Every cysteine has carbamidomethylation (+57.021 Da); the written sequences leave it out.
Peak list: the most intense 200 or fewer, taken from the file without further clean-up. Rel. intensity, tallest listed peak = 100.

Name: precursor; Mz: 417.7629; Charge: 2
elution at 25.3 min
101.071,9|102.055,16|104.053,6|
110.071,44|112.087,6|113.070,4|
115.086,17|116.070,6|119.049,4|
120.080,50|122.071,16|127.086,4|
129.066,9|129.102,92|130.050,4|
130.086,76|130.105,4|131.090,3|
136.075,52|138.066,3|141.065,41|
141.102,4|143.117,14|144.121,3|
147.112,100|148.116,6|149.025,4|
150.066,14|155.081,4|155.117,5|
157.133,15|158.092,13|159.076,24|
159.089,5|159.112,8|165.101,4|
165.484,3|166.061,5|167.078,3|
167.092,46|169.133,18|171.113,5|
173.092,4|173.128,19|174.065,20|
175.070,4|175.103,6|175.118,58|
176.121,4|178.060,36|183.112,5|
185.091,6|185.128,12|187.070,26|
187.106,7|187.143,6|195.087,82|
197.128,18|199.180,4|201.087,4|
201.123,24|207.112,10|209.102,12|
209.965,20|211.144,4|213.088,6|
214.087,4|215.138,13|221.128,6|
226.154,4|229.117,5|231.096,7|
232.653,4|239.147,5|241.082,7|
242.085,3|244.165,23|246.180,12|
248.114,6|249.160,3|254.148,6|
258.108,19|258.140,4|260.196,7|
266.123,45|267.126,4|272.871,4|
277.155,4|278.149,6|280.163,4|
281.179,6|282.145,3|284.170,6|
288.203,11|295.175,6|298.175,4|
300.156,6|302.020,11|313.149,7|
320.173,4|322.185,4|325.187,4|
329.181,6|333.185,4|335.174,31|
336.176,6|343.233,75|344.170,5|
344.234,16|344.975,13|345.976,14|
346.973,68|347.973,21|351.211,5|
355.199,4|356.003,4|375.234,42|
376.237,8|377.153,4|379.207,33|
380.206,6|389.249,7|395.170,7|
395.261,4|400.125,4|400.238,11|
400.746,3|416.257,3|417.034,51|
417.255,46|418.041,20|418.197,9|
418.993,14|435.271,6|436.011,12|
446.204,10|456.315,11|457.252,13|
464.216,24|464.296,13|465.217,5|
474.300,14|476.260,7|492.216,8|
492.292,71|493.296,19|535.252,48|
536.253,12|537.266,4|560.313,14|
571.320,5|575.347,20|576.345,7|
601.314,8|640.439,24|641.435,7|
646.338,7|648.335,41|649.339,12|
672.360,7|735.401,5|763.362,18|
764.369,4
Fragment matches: 147.112 (y1), 129.102 (y1-H2O), 195.087 (b2), 130.086 (y1-NH3), 343.233 (y3), 492.292 (b5), 167.092 (a2), 266.123 (b3), 110.071 (imm(H)), 379.207 (b4), 640.439 (y6), 493.296 (b5 13C), 344.234 (y3 13C), 464.296 (a5), 246.180 (y2), 456.315 (y4), 389.249 (y7++), 295.175 (b6++), 148.116 (y1 13C), 435.271 (int(HALL)), 248.114 (b3-H2O), 351.211 (a4), 267.126 (b3 13C), 322.185 (int(HAL)), 130.105 (y1-H2O 13C), 395.261 (int(ALLP)), 131.090 (y1-NH3 13C)
Putative peptide: GHALLPVK 0.99
PTMs: none
Theoretical neutral mass: 833.5123 Da
Precursor error: -1.3 ppm
Cleavages seen: 7 of 7
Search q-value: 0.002
Stretches of unproven order: none

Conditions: Digested with trypsin. Instrument used: Q Exactive HF-X.